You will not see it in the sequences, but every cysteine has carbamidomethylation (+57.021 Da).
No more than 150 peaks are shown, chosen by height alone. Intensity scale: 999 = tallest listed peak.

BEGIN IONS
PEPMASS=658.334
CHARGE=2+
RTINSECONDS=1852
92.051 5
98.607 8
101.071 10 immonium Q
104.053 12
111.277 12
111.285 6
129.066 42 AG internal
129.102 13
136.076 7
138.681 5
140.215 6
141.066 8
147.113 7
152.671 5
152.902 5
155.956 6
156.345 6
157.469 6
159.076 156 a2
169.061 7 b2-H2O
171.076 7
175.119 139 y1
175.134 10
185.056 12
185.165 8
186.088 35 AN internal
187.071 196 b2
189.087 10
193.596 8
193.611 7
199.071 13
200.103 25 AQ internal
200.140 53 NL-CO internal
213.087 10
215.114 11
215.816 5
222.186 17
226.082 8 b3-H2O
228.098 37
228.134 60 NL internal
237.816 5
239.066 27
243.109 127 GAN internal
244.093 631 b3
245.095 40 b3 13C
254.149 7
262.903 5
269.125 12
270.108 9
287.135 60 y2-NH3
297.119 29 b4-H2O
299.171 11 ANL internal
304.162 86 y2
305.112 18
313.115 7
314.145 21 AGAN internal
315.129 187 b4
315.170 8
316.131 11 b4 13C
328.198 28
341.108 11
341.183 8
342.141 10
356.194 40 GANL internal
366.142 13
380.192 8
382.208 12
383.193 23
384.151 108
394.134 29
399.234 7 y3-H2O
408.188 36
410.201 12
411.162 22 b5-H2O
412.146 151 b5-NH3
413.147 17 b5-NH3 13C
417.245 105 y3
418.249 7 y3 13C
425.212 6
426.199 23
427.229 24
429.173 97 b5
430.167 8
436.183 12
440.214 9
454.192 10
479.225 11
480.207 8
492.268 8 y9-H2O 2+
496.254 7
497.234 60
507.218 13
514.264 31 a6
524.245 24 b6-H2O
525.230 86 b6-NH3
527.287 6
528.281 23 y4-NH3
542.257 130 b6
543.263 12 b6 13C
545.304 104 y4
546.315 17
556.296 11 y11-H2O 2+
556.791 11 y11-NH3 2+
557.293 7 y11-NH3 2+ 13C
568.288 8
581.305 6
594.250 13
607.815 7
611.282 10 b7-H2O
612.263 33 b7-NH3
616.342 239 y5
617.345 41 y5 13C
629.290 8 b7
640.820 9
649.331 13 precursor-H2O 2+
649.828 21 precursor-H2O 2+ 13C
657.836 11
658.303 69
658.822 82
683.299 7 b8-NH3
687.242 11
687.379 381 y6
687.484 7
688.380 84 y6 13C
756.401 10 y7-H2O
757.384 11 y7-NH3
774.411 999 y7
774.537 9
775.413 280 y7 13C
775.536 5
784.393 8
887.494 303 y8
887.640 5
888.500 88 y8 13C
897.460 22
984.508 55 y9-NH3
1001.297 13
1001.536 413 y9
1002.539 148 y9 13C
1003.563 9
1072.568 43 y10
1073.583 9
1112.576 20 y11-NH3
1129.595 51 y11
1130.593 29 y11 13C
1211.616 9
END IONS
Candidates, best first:
  DAGANLSAAQLER - 99%
Chemical formula: C53H90N18O21
Cleavages seen: 11 of 12
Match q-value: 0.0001
Species: Psylliodes chrysocephalus
Residues whose order the peaks leave open: D1-A2

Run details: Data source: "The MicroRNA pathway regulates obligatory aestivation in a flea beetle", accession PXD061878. The sample material stems from Psylliodes chrysocephalus. Recorded for this sample: material: whole body, adult females (pool of 4). Digested with trypsin. The instrument was Q Exactive, and the fragmentation method was HCD.